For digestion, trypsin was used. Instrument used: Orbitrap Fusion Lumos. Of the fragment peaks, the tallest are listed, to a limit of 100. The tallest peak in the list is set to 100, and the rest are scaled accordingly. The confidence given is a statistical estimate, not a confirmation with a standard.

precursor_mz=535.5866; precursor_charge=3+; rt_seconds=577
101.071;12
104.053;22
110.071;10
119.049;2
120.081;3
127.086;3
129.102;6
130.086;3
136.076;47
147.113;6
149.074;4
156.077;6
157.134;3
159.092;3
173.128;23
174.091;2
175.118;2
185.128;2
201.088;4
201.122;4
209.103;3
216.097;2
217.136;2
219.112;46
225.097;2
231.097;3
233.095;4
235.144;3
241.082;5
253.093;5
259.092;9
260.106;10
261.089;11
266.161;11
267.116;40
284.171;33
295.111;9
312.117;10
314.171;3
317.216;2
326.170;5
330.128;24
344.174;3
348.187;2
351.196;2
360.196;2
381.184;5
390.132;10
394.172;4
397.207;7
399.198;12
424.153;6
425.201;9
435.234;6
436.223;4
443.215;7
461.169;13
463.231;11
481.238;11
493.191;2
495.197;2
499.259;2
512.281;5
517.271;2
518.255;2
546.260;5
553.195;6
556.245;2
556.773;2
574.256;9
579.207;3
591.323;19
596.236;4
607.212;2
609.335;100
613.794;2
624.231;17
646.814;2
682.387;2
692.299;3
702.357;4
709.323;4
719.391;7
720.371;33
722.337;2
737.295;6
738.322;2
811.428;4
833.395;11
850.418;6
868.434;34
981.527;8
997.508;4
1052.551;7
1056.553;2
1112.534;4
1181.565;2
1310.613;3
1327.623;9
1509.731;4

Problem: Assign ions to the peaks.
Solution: 147.113 y1, 284.171 y2, 399.198 y3, 512.281 y4, 609.335 y5, 868.434 y7, 1052.551 y9, 295.111 b2, 424.153 b3, 553.195 b4, 624.231 b5, 129.102 y1-H2O, 130.086 y1-NH3, 266.161 y2-H2O, 381.184 y3-H2O, 591.323 y5-H2O, 720.371 y6-NH3, 360.196 y6-H2O²⁺, 850.418 y7-H2O, 646.814 y11-H2O²⁺, 267.116 a2, 596.236 a5, 157.134 internal-AI-CO, 185.128 internal-AI, 201.088 internal-EA, 225.097 internal-DH-CO, 231.097 internal-EE-CO, 233.095 internal-ME-CO, 241.082 internal-EE-H2O, 253.093 internal-DH, 259.092 internal-EE, 260.106 internal-MQ, 261.089 internal-ME, 312.117 internal-EEA-H2O, 314.171 internal-EAI, 326.170 internal-PLD, 330.128 internal-EEA, 390.132 internal-MEE, 443.215 internal-EEAI, 461.169 internal-MEEA, 463.231 internal-PLDH, 101.071 imm(Q), 104.053 imm(M), 110.071 imm(H), 136.076 imm(Y)

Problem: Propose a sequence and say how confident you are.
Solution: YMEEAIMQPLDHK, 99%

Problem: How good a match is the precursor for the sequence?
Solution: Error in ppm: +0.3 (calculated m/z 535.5864).

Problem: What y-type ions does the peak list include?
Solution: y1, y2, y3, y4, y5, y7 and y9.

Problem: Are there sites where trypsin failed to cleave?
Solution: None present.